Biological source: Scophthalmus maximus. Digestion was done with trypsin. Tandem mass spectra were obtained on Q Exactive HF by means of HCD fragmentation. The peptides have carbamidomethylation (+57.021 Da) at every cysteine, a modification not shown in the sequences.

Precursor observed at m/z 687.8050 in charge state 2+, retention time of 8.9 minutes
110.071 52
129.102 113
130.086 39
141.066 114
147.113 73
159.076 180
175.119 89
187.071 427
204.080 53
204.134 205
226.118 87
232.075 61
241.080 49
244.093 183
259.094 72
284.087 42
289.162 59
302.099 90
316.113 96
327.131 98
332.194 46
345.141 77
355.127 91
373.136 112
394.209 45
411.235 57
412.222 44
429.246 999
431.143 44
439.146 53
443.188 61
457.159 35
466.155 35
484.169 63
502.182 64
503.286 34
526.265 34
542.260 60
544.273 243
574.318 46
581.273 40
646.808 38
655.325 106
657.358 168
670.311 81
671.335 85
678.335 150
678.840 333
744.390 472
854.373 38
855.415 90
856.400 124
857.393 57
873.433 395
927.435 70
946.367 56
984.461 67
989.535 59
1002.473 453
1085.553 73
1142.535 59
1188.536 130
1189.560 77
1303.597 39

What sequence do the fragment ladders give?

Precursor: m/z 687.8050; charge: 2+; neutral mass: 1373.595 Da.

The y-ion series, read from the C-terminus, with a start of 19.018 (water plus a proton):
y1 147.113: +128.095 = K
y2 204.134: +57.021 = G
y3 332.194: +128.060 = Q
y4 429.246: +97.052 = P
y5 544.273: +115.027 = D
y6 657.358: +113.085 = L/I
y7 744.390: +87.032 = S
y8 873.433: +129.043 = E
y9 1002.473: +129.040 = E
y? 1188.536: +186.063 = perhaps W, or A + D, or E + G (order unknown)
From the last y ion to the whole peptide (MH+): 186.07 = perhaps W, or A + D, or E + G (order unknown)

The b ladder begins at 1.007 (a proton) and is read from the N-terminus:
b? 187.071: +186.064 = perhaps W, or A + D, or E + G (order unknown)
b? 244.093: +57.022 = G
b? 373.136: +129.043 = E
b? 502.182: +129.046 = E
b? 946.367: +444.185 = residues left unassigned

So far the sequence reads <186.064>GEEESLDPQGK, with masses in place of the unread parts. Read L as L or I.

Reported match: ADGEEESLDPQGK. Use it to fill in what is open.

The gap of 186.064 is AD, calculated 186.064.
Its calculated mass is 1373.595 Da, and the precursor gives 1373.595.

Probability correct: 99%
Ions assigned:
ion	m/z
y1-18	129.102
y1-17	130.086
y1	147.113
a2	159.076
b2	187.071
y2	204.134
internal PQ	226.118
internal EE-18	241.080
b3	244.093
internal EE	259.094
internal DGE-18	284.087
internal DGE	302.099
internal GEE	316.113
y3	332.194
a4	345.141
b4-18	355.127
b4	373.136
y4-18	411.235
y4-17	412.222
y4	429.246
internal DGEE	431.143
b5-18	484.169
b5	502.182
y5-18	526.265
y5	544.273
y6	657.358
y7	744.390
y8-18	855.415
y8-17	856.400
y8	873.433
b9	946.367
y9-18	984.461
y9	1002.473
y11	1188.536